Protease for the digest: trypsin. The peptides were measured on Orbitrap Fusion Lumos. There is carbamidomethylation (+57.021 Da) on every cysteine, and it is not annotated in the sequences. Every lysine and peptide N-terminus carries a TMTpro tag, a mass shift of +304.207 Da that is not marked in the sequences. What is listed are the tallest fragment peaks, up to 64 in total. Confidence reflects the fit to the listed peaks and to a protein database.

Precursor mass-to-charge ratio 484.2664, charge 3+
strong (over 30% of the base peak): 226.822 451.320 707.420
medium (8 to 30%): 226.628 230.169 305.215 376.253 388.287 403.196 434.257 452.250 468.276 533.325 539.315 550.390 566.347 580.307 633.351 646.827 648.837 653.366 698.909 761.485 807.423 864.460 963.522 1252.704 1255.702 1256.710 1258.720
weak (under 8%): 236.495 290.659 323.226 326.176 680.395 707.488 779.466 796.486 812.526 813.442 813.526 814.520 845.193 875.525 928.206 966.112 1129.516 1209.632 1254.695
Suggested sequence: M(ox)QAFSDK (probable)
Precursor mass error: -0.6 ppm | Matched intensity: 16% | Bonds covered: 4 of 6 | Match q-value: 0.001 | Order not shown by the fragments: A3-S5
Fragment annotation: 451.32: y1; 305.22: cleaved tag; 580.31: b2; 452.25: b1; 566.35: y2